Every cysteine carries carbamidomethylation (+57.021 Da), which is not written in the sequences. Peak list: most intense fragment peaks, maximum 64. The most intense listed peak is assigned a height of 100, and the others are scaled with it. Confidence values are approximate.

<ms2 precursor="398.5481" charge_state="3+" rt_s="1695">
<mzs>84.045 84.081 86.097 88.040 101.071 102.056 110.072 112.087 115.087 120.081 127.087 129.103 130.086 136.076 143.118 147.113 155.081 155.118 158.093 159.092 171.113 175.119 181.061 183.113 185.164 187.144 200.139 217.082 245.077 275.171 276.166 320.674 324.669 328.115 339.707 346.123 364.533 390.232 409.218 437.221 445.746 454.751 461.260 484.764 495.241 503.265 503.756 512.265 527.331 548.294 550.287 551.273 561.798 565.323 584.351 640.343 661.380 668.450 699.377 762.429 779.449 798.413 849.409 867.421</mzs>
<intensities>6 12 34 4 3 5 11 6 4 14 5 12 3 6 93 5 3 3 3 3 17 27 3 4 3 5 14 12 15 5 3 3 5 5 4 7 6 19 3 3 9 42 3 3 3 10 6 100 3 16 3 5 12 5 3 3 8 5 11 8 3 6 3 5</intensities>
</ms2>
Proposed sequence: AVDETLSFRR, confident
Elemental formula: C51H84N16O17
Theoretical neutral mass: 1192.6200 Da
Precursor mass error: +2.0 ppm
Share of listed intensity explained: 73%
Backbone bonds with an ion: 7 of 9
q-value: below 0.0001
Order taken from the database: S7-R9
What each peak is: 175.119: y1 +R; 565.323: y4 +SFR; 339.707: y5++ +L; 779.449: y6 +T; 390.232: y6++; 454.751: y7++ +E; 512.265: y8++ +D; 561.798: y9++ +V; 171.113: b2 +AV; 158.093: y1-NH3; 461.260: y3-NH3; 548.294: y4-NH3; 661.380: y5-NH3; 762.429: y6-NH3; 445.746: y7-H2O++; 503.265: y8-H2O++; 503.756: y8-NH3++; 143.118: a2; 217.082: int DE-CO; 245.077: int DE; 328.115: int DET-H2O; 346.123: int DET; 84.045: immonium E-H2O; 86.097: immonium L/I; 88.040: immonium D; 102.056: immonium E; 112.087: immonium R-NH3; 120.081: immonium F

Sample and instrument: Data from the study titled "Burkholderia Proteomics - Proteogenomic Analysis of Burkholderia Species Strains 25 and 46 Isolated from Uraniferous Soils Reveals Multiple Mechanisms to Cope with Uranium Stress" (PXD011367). This sample is of Burkholderia sp. H5.7(2011) origin. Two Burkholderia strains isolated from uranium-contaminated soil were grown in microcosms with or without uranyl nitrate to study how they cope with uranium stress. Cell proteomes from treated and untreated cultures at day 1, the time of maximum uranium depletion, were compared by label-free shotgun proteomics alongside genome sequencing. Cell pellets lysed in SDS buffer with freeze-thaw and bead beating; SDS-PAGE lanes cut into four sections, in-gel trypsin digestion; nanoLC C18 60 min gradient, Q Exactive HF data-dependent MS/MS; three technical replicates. The proteins were cleaved with trypsin.